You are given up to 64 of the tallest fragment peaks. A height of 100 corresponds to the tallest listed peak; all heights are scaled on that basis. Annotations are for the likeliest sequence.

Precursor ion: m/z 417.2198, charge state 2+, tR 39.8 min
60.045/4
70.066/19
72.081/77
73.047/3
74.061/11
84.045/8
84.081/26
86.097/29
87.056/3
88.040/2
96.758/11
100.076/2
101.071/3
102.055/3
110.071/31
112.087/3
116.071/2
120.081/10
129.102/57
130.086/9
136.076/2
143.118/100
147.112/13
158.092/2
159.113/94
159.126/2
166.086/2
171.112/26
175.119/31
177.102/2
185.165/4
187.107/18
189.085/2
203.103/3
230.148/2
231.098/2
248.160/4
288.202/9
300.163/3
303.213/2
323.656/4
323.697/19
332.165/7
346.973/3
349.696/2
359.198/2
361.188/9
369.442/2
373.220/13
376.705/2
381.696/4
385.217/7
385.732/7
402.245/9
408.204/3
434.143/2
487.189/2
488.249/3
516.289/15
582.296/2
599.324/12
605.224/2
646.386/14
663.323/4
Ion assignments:
* 175.119 = y1
* 288.202 = y2
* 402.245 = y3
* 516.289 = y4
* 663.323 = y5
* 332.165 = y5²⁺
* 381.696 = y6²⁺
* 171.112 = b2
* 158.092 = y1-NH3
* 385.217 = y3-NH3
* 599.324 = y5-CH4SO
* 323.656 = y5-NH3²⁺
* 143.118 = a2
* 72.081 = imm V
* 86.097 = imm L/I
* 87.056 = imm N
* 112.087 = imm R-NH3
Likeliest peptide: AVM[Oxidation]NNIR - 99%
Mods: oxidation on M3
Precursor mass error: +3.0 ppm
Order not fixed by the main ion series: none

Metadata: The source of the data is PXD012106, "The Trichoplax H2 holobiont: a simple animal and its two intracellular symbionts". Species: Trichoplax sp. H2. Sample details: material: whole animals. For digestion, trypsin was used. The instrument in this experiment was Q Exactive; ions were fragmented by HCD.